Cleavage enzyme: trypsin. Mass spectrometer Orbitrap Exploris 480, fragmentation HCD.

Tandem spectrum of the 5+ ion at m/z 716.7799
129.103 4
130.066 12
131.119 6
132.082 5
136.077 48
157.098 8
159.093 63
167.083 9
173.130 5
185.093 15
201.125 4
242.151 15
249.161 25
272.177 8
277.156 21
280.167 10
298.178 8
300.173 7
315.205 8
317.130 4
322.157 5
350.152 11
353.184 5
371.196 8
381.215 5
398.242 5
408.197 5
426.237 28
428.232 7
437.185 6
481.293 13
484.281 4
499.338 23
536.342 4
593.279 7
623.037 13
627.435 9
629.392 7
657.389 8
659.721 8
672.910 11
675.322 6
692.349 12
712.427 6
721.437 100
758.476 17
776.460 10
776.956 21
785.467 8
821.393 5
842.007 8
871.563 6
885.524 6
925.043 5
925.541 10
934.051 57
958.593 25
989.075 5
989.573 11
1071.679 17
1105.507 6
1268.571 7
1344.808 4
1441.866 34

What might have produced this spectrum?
{"IYMANVENTSYWLQPSLQPSSVISIMKPVRK": "very strong"}

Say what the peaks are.
129.103: y1-H2O
136.077: immonium Y
157.098: internal PS-CO
159.093: immonium W
167.083: internal PS-H2O
173.130: internal SL-CO
185.093: internal PS
201.125: internal SL
242.151: internal LQ
249.161: a2
272.177: internal WL-CO
277.156: b2
280.167: internal PSL-H2O
298.178: internal PSL
300.173: internal WL
317.130: internal MAN
322.157: internal YW-CO
350.152: internal YW
371.196: internal PSSV
408.197: b3
426.237: internal LQPS
428.232: internal WLQ
437.185: internal SYW
481.293: y13+++
484.281: internal PSSVI
499.338: y4
536.342: y9++
593.279: b5
623.037: y17+++
627.435: y5
629.392: y11++
672.910: y12++
675.322: b6-NH3
692.349: b6
712.427: y13-H2O++
721.437: y13++
758.476: y6
776.460: y14-H2O++
776.956: y14-NH3++
785.467: y14++
821.393: b7
842.007: y15++
871.563: y7
885.524: y16++
925.043: y17-H2O++
925.541: y17-NH3++
934.051: y17++
958.593: y8
989.075: y18-H2O++
989.573: y18-NH3++
1071.679: y9
1105.507: b10-H2O
1268.571: b11-H2O
1344.808: y12
1441.866: y13